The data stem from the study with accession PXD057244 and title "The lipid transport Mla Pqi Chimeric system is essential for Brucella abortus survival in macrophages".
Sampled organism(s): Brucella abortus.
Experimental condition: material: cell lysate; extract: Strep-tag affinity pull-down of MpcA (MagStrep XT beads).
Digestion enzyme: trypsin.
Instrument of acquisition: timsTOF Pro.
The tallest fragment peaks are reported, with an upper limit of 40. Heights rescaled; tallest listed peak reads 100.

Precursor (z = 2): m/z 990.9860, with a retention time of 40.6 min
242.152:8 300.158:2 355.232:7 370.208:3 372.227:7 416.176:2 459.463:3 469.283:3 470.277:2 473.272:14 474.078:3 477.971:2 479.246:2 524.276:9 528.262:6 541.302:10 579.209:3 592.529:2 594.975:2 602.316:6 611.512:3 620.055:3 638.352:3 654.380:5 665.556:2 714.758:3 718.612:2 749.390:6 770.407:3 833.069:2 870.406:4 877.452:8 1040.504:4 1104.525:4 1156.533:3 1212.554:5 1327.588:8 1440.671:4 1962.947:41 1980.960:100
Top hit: QILDALDGDYQFETPQK
Confidence: very strong, 99%
Modified residues: none
Mass error: +4.9 ppm
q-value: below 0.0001
Protein match: Trigger factor (tig, Q57DK9)
Protein's organism: Brucella abortus
Measured neutral mass: 1979.957 Da
Stretches of unproven order: Q1-I2, D4-A5, G8-D9, P15-K17
Fragment matches: b2 at 242.152 | internal-LDA at 300.158 | b3 at 355.232 | y3 at 372.227 | y4 at 473.272 | b5-NH3 at 524.276 | b5 at 541.302 | y5 at 602.316 | b6 at 654.380 | y6 at 749.390 | y15++ at 870.406 | y7 at 877.452 | y8 at 1040.504 | b10 at 1104.525 | y10 at 1212.554 | y11 at 1327.588 | y12 at 1440.671 | p at 1980.960